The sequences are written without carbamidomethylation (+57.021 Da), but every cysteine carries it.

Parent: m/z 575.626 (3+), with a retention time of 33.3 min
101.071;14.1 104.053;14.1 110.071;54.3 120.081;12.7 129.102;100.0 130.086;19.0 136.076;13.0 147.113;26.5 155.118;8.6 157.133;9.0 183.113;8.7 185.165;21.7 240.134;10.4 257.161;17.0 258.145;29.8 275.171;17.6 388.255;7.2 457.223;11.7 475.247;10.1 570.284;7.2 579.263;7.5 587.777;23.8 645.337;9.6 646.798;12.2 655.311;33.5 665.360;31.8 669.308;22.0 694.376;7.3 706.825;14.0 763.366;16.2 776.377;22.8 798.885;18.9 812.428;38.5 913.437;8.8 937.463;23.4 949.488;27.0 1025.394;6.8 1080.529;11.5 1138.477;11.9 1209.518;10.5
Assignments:
147.11,y1 +K
275.17,y2 +Q
388.26,y3 +I
665.36,y6 +GGY
812.43,y7 +F
949.49,y8 +H
475.25,y8^2
1080.53,y9 +M
706.83,y12^2 +SNM
763.37,y13^2 +L
798.89,y14^2 +A
645.34,b6
776.38,b7 +M
913.44,b8 +H
457.22,b8^2
587.78,b11^2 +FGG
669.31,b12^2 +Y
129.10,y1-H2O
130.09,y1-NH3
257.16,y2-H2O
258.15,y2-NH3
183.11,b2-NH3
579.26,b11-NH3^2
101.07,Imm-Q
104.05,Imm-M
110.07,Imm-H
120.08,Imm-F
136.08,Imm-Y
Assignment: KALSNMMHFGGYIQK
Est. probability: 99%
Could also be: none found
Molecular formula: C77H121N21O20S2; Intensity explained: 79%; Bonds covered: 11 of 14; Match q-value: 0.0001; Protein match: Troponin T, cardiac muscle (TNNT2, P45379); Neutral mass: 1723.856 Da

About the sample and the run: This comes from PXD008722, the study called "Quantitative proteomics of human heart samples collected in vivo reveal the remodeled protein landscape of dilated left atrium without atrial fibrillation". The sample analysed here came from Homo sapiens. Sample conditions: material: right atrium biopsy; clinical group: mitral valve regurgitation; fraction: 6. Proteolytic enzyme: trypsin. Fragmentation by HCD; spectra measured on Q Exactive.